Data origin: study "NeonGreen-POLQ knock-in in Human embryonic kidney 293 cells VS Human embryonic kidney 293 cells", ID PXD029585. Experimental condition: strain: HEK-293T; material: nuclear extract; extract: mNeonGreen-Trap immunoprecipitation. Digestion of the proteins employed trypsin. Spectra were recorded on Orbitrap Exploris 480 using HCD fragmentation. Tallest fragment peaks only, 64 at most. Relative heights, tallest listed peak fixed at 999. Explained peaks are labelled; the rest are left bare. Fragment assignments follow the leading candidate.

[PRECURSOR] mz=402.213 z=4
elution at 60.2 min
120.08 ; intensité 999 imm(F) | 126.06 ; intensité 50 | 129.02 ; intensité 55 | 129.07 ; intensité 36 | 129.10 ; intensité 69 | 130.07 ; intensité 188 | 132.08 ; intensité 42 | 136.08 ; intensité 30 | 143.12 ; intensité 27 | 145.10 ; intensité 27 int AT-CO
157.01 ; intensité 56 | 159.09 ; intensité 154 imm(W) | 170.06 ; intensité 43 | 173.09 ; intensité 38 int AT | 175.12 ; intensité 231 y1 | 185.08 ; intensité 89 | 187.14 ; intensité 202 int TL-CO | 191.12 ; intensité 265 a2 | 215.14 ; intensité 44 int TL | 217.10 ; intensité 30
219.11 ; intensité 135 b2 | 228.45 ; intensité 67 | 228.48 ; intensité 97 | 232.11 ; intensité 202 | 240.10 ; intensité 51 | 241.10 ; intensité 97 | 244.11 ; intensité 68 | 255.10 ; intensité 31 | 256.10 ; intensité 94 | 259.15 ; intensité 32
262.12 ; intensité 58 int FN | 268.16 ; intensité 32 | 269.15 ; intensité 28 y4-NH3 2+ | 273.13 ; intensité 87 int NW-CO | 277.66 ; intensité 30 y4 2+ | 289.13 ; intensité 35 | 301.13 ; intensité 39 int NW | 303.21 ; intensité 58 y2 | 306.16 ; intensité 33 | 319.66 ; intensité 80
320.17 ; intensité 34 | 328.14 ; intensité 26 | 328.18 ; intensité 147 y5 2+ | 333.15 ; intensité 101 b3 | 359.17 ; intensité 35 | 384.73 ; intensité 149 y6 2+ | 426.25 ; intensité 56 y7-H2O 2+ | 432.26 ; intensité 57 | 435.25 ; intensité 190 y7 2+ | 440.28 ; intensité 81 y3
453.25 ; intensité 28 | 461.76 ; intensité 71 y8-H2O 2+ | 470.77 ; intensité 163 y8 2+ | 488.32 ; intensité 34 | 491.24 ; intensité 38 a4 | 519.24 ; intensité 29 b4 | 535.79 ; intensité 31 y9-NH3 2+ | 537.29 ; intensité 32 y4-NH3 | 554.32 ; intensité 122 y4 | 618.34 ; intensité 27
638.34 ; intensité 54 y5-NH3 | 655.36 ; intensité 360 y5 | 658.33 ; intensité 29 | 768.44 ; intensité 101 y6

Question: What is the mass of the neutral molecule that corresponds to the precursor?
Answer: 1604.823 Da, where the mass equals 4 times (m/z − 1.00728).

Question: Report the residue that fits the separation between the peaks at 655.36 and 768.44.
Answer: It works out to 113.08, which fits leucine or isoleucine (L/I) (residue mass 113.08).

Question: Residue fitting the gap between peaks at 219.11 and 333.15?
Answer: The observed gap, 114.04, agrees with the residue mass of asparagine (N), 114.04.

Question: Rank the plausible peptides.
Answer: AFNWFATLTNHKR
Confidence in the match: 99%
Other contenders: none close

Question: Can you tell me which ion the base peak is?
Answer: The ion observed at m/z 120.08 is imm(F). It represents the immonium ion of phenylalanine.

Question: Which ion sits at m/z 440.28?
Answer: Peak at m/z 440.28, assigned y3: the last 3 residues (HKR), charge 1+.

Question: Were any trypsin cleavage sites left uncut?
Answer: The number of missed sites is 1: after K12.

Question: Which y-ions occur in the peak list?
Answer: y1, y2, y3, y4, y5, y6, y7 and y8.